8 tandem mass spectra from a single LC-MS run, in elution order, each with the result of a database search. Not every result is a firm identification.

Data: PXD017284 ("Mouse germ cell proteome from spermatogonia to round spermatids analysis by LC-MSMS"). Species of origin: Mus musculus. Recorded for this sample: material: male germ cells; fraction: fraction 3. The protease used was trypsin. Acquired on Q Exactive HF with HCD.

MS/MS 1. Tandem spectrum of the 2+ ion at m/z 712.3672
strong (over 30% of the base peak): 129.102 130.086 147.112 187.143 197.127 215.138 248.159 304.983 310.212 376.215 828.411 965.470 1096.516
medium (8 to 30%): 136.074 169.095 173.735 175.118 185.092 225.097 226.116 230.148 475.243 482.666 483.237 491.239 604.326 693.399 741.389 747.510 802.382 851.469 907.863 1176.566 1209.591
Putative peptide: not identified

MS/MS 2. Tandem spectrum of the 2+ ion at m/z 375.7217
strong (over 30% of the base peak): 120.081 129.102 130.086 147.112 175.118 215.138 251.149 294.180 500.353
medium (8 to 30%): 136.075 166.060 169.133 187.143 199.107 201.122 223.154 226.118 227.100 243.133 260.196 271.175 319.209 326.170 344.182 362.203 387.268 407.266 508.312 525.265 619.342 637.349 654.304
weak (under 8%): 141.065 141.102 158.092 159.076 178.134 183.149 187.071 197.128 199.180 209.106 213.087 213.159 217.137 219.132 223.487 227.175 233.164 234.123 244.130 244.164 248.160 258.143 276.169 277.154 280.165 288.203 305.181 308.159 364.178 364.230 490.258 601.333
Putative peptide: not identified

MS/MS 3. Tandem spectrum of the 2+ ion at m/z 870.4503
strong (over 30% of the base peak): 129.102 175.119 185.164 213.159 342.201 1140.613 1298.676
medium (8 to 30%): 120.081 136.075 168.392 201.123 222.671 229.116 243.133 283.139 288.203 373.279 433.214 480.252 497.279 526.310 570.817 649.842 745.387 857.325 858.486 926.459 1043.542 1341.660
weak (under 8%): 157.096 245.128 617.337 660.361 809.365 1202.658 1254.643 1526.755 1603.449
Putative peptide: unidentified

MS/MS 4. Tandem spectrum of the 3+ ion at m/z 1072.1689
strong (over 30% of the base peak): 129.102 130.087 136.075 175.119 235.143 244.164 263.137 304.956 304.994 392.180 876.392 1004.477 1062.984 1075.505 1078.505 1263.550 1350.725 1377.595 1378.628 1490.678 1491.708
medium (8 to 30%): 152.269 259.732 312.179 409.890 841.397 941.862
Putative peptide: none found

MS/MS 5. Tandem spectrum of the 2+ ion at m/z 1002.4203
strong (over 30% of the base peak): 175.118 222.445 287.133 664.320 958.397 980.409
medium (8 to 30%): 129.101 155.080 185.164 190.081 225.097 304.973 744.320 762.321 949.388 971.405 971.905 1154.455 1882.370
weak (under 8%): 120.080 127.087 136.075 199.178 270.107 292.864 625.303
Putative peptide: no confident match

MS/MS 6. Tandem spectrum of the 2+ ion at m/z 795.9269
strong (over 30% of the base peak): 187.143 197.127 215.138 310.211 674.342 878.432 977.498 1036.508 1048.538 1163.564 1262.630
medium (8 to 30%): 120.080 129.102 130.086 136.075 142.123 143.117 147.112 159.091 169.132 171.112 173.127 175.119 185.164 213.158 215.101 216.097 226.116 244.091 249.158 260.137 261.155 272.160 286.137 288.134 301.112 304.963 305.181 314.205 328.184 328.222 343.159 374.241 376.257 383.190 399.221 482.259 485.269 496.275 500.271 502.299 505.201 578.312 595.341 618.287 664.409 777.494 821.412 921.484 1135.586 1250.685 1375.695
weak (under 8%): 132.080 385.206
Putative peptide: not identified

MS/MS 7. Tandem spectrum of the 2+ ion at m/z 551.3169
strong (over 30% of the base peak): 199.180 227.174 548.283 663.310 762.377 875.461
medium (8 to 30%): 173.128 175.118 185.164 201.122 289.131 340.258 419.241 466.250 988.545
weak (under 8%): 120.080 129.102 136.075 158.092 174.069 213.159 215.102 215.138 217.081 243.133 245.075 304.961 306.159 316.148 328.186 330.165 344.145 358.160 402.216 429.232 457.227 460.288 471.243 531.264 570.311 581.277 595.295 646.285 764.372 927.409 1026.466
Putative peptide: LLLGLMQADK 0.40
Peak labels: 762.38 (y7) | 875.46 (y8) | 988.55 (y9) | 227.17 (b2) | 340.26 (b3) | 129.10 (y1-H2O) | 316.15 (y3-NH3) | 429.23 (y8-H2O²⁺) | 199.18 (a2)

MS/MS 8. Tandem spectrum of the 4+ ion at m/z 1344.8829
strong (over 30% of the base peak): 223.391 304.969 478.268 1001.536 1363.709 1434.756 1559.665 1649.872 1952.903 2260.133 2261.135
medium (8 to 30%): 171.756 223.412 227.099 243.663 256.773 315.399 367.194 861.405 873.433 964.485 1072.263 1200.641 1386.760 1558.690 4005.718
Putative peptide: no reliable match